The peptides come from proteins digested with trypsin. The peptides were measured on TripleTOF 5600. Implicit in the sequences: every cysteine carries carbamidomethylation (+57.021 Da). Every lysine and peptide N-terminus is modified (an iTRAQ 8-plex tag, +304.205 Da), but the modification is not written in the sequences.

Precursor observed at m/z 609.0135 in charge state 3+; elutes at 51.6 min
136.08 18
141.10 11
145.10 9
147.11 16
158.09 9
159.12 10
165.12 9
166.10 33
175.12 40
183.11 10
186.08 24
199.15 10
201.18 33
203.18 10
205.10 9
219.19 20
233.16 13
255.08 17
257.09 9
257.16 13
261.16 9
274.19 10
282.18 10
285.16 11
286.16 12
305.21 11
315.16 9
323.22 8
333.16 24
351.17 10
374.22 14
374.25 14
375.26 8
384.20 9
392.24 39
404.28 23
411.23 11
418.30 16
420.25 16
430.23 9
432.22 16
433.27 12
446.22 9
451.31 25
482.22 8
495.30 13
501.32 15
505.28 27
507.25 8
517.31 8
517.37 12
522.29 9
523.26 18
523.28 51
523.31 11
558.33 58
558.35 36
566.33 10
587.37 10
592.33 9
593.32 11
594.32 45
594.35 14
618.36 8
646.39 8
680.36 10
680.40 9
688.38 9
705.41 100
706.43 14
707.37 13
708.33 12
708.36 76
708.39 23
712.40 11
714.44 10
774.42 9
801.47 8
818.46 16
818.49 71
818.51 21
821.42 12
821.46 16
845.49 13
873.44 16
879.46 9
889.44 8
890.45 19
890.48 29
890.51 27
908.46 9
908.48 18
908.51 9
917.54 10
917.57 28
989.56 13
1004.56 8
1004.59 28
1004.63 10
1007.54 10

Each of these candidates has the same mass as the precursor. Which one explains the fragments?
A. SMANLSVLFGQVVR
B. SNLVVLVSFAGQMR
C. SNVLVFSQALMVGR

A - SMANLSVLFGQVVR. Matched b and y ions by option: 14 for A, 2 for B and 4 for C.

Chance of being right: 99%
Annotation:
- 175.12: y1 +R
- 501.32: y4 +QVV
- 558.33: y5 +G
- 705.41: y6 +F
- 818.49: y7 +L
- 917.57: y8 +V
- 1004.59: y9 +S
- 392.24: b1 +S
- 523.28: b2 +M
- 594.32: b3 +A
- 708.36: b4 +N
- 821.46: b5 +L
- 908.48: b6 +S
- 1007.54: b7 +V
- 257.16: y2-NH3
- 688.38: y6-NH3
- 801.47: y7-NH3
- 708.39: y13-H2O++
- 505.28: b2-H2O
- 890.48: b6-H2O
- 566.33: a3
- 233.16: LF-CO internal
- 261.16: LF internal
- 285.16: GQV internal
- 333.16: FGQ internal